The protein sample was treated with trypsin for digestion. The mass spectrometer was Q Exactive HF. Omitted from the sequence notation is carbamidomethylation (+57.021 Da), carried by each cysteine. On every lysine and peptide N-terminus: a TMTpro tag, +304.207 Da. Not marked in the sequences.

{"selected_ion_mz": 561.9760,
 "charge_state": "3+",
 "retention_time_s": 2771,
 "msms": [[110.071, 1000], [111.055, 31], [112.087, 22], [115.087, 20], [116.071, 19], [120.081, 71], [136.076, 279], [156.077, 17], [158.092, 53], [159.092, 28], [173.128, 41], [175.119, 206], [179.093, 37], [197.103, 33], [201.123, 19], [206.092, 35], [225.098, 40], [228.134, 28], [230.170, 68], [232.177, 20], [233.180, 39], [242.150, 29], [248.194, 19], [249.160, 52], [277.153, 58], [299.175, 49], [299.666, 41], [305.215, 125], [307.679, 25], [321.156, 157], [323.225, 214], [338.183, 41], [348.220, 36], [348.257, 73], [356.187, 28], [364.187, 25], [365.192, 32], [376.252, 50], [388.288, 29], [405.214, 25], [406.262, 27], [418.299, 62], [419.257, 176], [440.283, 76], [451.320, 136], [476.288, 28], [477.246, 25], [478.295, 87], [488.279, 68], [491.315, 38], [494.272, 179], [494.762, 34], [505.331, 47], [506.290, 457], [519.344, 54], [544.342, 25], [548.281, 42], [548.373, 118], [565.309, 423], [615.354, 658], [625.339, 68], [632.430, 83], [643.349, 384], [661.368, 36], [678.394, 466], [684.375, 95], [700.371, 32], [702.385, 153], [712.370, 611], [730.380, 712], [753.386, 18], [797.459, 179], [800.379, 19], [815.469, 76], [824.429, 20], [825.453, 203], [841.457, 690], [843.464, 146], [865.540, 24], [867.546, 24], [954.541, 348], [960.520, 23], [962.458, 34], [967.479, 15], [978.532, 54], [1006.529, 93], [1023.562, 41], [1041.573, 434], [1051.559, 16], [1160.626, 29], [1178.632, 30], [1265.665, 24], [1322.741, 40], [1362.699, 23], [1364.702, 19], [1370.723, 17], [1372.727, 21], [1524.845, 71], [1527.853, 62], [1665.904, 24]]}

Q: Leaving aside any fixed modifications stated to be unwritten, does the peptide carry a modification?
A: No, none.

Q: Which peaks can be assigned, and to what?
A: y1 +R at 175.119 | y2 +Y at 338.183 | y4 +GV at 494.272 | y5 +A at 565.309 | y6 +L at 678.394 | y7 +Y at 841.457 | y8 +L at 954.541 | y9 +S at 1041.573 | y10 +H at 1178.632 | y11 +S at 1265.665 | b1 +N at 419.257 | b2 +S at 506.290 | b3 +H at 643.349 | b4 +S at 730.380 | b5 +L at 843.464 | b6 +Y at 1006.529 | y1-NH3 at 158.092 | y2-NH3 at 321.156 | y4-NH3 at 477.246 | y5-NH3 at 548.281 | y6-NH3 at 661.368 | y7-NH3 at 824.429 | y9-H2O at 1023.562 | y10-H2O at 1160.626 | b2-H2O at 488.279 | b3-H2O at 625.339 | b4-H2O at 712.370 | b5-H2O at 825.453 | b6-H2O^2 at 494.762 | a2 at 478.295 | a3 at 615.354 | a4 at 702.385 | a5 at 815.469 | a6 at 978.532 | int SL-CO at 173.128 | int SH-CO at 197.103 | int SL at 201.123 | int SH at 225.098 | int AGV at 228.134 | int LAG at 242.150 | int LY-CO at 249.160 | int LY at 277.153 | int SLY at 364.187 | int YLAG at 405.214 | immonium H at 110.071 | immonium R-NH3 at 112.087 | immonium Y at 136.076 | intact tag at 305.215

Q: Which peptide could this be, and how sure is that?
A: NSHSLYLAGVYR (prob. 99%)

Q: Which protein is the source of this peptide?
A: Coatomer subunit gamma (Copg2, A0ABK0L4I3), residues 836 to 847.